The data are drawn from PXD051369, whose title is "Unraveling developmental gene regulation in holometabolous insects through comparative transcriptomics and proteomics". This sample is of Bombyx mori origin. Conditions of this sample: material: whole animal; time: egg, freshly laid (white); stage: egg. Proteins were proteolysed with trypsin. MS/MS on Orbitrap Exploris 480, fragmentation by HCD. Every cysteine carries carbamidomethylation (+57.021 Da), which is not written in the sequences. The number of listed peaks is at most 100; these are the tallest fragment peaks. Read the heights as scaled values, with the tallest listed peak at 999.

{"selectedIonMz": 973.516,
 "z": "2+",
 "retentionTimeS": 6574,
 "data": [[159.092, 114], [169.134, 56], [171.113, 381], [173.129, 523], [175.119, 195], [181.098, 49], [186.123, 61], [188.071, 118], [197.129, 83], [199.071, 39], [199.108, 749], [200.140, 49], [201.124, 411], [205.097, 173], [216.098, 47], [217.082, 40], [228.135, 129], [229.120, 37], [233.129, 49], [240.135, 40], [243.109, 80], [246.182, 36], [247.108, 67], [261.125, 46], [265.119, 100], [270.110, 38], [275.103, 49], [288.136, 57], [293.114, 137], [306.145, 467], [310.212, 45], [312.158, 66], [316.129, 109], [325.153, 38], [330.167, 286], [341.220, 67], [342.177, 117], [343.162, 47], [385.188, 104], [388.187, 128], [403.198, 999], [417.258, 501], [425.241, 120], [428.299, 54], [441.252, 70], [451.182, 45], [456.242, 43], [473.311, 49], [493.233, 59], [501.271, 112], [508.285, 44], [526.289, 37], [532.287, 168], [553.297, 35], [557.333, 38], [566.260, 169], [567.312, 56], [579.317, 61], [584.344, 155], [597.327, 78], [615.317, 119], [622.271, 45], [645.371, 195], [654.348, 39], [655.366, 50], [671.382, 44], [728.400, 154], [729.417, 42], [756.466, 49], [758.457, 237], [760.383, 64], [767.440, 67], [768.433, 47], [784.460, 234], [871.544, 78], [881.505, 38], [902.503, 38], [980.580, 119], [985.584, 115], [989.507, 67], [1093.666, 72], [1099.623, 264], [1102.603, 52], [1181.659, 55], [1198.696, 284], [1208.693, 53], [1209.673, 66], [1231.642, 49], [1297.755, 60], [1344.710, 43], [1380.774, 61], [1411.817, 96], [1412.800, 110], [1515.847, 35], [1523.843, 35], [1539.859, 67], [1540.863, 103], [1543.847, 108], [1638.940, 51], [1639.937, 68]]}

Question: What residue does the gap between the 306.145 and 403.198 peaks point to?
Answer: That is a gap of 97.053, so it matches proline (P) (residue mass 97.053).

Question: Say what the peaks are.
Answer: y1 = 205.097; y2 = 306.145; y3 = 403.198; y4 = 566.260; b2 = 201.124; b5 = 557.333; b6 = 671.382; b7 = 784.460; b8 = 881.505; b9 = 980.580; b10 = 1093.666; b11 = 1208.693; b12 2+ = 655.366; b13 = 1380.774; b14 = 1543.847; y2-H2O = 288.136; y3-H2O = 385.188; b6-NH3 = 654.348; b7-NH3 = 767.440; a2 = 173.129; a7 = 756.466; a14 = 1515.847; int. LPV = 310.212; int. IDT-H2O = 312.158; int. VEN-H2O = 325.153; int. IDT = 330.167; int. VEN = 343.162; int. PVID = 425.241; int. DTAY = 451.182; int. PVIDT = 526.289; int. PVIDTA = 597.327; imm. W = 159.092

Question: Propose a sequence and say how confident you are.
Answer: SIKVENLPVIDTAYPTW
P(correct): 99%

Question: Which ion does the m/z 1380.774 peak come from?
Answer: The peak at m/z 1380.774 belongs to b13, i.e. the first 13 residues (SIKVENLPVIDTA), charge 1+.

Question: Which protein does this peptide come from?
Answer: EndoU domain-containing protein (101740108, A0A8R2APU2), residues 333 to 349.

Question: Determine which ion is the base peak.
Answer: Ion: y3. m/z: 403.198. Corresponds to the last 3 residues (PTW), charge 1+.

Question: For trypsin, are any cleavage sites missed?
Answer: 1 in total, after K3.